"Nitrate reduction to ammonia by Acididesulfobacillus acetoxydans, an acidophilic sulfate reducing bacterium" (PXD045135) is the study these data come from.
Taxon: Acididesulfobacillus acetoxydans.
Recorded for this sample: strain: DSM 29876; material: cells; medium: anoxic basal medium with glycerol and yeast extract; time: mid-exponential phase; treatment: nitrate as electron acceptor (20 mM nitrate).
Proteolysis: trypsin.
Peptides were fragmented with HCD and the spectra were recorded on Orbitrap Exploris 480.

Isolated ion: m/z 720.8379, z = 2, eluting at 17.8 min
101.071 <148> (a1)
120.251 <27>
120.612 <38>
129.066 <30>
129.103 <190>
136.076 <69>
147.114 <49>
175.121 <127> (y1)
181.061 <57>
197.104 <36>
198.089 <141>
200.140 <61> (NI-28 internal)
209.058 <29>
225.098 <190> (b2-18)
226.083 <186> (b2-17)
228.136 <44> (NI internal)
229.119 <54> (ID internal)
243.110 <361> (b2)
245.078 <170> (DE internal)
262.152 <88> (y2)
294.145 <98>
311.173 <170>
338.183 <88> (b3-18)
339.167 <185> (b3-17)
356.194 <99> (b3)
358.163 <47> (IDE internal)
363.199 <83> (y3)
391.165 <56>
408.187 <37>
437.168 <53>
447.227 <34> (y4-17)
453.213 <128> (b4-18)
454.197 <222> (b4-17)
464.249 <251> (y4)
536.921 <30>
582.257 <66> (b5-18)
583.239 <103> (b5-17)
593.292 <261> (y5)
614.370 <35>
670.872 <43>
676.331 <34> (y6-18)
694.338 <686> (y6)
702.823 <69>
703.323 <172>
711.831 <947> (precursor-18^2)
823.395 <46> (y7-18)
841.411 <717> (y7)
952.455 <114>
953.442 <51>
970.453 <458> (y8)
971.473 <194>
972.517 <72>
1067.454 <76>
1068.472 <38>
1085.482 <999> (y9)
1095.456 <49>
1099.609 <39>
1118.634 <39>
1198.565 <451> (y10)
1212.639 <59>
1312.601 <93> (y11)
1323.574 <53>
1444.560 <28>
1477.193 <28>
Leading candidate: QNIDEFTETTSR, very high, 99%
PTMs: none
Formula: C59H93N17O25
Calculated mass: 1439.6529 Da
Precursor error: +5.8 ppm
Share of listed intensity explained: 77%
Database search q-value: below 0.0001
Protein match: Acetaldehyde dehydrogenase (DEACI_1574, A0A8S0WXF1)
Protein positions: 162-173
Protein's organism: Acididesulfobacillus acetoxydans
Neutral mass: 1439.661 Da
Residues whose order the peaks leave open: none